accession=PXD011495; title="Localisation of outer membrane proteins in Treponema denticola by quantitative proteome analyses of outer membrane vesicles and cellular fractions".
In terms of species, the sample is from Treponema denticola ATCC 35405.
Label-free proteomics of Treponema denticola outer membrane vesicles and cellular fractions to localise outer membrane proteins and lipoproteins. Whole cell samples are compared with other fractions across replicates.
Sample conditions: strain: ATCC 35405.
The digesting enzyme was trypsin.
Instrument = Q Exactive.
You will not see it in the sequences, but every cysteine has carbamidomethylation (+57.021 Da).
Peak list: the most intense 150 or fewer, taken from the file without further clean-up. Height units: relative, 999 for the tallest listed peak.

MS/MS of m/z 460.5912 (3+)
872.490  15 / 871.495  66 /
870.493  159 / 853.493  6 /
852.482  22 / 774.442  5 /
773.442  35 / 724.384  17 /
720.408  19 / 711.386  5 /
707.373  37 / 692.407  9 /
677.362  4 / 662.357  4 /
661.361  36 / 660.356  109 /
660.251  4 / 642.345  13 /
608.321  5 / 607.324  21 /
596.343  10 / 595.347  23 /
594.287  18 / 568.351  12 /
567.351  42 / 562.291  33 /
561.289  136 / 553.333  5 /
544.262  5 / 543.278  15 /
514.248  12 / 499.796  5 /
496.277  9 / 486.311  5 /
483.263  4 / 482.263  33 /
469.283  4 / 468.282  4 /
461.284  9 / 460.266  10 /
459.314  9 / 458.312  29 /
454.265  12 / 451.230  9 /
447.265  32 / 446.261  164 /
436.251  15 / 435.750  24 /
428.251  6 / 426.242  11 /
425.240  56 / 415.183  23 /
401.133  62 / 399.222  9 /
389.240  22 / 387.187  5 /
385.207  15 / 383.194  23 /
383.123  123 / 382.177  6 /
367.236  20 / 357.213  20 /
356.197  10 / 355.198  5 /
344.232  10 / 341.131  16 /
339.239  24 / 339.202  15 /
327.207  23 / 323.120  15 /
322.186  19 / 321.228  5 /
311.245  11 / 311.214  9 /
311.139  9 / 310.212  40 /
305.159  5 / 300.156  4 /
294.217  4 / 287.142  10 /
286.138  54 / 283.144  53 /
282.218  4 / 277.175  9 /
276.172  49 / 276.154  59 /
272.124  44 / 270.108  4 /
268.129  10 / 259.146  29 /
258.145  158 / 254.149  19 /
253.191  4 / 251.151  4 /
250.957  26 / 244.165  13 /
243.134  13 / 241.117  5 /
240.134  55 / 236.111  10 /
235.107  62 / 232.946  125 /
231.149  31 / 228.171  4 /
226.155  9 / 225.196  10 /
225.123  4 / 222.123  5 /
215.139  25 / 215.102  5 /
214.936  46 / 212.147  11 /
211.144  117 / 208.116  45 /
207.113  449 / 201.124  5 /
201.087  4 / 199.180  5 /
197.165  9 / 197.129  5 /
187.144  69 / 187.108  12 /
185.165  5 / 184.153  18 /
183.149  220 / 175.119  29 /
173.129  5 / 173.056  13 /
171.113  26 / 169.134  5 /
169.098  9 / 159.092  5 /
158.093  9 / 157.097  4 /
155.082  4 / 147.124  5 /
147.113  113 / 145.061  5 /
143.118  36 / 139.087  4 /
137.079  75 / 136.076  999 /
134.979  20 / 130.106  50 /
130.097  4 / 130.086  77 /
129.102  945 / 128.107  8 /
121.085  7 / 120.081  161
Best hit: AYFKPIVDGLEK
Probability correct: 99%
Modified residues: none; Molecular formula: C66H102N14O18; Precursor error: +1.5 ppm; Backbone bonds with an ion: 10 of 11; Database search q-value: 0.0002; Protein match: Lipoprotein (TDE_0186, Q73RA5); Protein's organism: Treponema denticola; Residues the ladder does not order: A1-Y2
Fragment matches: F immonium = 120.081, F immonium M+1 = 121.085, y1-18 = 129.102, y1-17 = 130.086, y1-18 M+1 = 130.106, Y immonium = 136.076, Y immonium M+1 = 137.079, int GL-28 = 143.118, int DG-28 = 145.061, y1 = 147.113, int GL = 171.113, int DG = 173.056, int PI-28 = 183.149, int PI-28 M+1 = 184.153, int VD-28 = 187.108, a2 = 207.113, a2 M+1 = 208.116, int PI = 211.144, int PI M+1 = 212.147, int VD = 215.102, int LE-28 = 215.139, int LE-18 = 225.123, int KP = 226.155, b2 = 235.107, b2 M+1 = 236.111, int LE = 243.134, y2-18 = 258.145, y2-18 M+1 = 259.146, int VDG = 272.124, y2 = 276.154, int FK = 276.172, int FK M+1 = 277.175, int YF-28 = 283.144, int DGL = 286.138, int DGL M+1 = 287.142, int GLE = 300.156, int PIV = 310.212, int YF = 311.139, int PIV M+1 = 311.214, int KPI = 339.239, b3 = 382.177, int IVDG = 385.207, y3 = 389.240, int DGLE = 415.183, int PIVD = 425.240, int PIVD M+1 = 426.242, y4-18 = 428.251, y8^2 = 435.750, y8^2 M+1 = 436.251, y4 = 446.261, y4 M+1 = 447.265, int PIVDG = 482.263, int PIVDG M+1 = 483.263, int FKPI = 486.311, y9^2 = 499.796, y5-18 = 543.278, y5-17 = 544.262, y5 = 561.289, y5 M+1 = 562.291, int PIVDGL = 595.347, b5 = 607.324, y6-18 = 642.345, y6 = 660.356, y6 M+1 = 661.361, b6 = 720.408, y7 = 773.442, y7 M+1 = 774.442, y8-18 = 852.482, y8 = 870.493, y8 M+1 = 871.495, y8 M+2 = 872.490